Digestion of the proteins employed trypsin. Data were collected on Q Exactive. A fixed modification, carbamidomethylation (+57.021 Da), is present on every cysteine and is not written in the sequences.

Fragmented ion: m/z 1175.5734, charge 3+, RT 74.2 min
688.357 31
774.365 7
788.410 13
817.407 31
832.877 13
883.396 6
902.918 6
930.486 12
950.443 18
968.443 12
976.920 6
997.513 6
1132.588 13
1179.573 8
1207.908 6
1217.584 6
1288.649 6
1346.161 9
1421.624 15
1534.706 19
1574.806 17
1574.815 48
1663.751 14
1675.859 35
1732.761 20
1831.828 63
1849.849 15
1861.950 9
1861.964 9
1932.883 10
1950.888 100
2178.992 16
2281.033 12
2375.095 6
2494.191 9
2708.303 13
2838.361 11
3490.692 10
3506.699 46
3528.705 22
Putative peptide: AMTVDREFPEMNLESVTPMTLTTLEGGNLEAK (confidence 90%)
Calculated mass: 3523.6885 Da
Matched intensity: 64%
Bond coverage: 12 of 31
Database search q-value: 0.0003
Precursor neutral mass: 3523.698 Da
Annotation: 688.357 (y7), 817.407 (y8), 930.486 (y9), 950.443 (b8), 1132.588 (y11), 1421.624 (b12), 1534.706 (b13), 1574.806 (y15), 1663.751 (b14), 1675.859 (y16), 1732.761 (b15-H2O), 1831.828 (b16-H2O), 1849.849 (b16), 1861.964 (y18), 1932.883 (b17-H2O), 1950.888 (b17), 2178.992 (b19), 2375.095 (b21-H2O), 2494.191 (b22), 2708.303 (b24)